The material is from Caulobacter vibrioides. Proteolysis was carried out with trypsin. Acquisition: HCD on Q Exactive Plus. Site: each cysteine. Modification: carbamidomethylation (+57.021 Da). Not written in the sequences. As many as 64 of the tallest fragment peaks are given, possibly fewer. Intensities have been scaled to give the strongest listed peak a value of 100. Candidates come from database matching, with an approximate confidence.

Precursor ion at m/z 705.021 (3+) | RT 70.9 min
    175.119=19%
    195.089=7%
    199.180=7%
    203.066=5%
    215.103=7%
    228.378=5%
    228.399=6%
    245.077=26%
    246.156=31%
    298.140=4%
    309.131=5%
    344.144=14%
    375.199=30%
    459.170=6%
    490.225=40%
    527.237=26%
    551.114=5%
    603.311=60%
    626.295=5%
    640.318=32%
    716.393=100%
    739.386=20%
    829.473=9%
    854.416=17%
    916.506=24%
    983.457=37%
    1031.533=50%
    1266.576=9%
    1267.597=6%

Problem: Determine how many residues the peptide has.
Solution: The peptide has 19 residues.

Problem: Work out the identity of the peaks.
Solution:
mz,ion
175.119,y(1)
246.156,y(2)
375.199,y(3)
490.225,y(4)
603.311,y(5)
716.393,y(6)
829.473,y(7)
916.506,y(8)
1031.533,y(9)
195.089,b(2)
309.131,b(3)
527.237,b(5)
640.318,b(6)
739.386,b(7)
854.416,b(8)
983.457,b(9)
1266.576,b(12)-18
203.066,internal-DS
215.103,internal-VD
245.077,internal-DE
344.144,internal-VDE
459.170,internal-DEVD

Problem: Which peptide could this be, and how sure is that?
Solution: GHNFAIVDEVDSILIDEAR
Confidence: 99%

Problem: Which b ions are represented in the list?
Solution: b2, b3, b5, b6, b7, b8 and b9.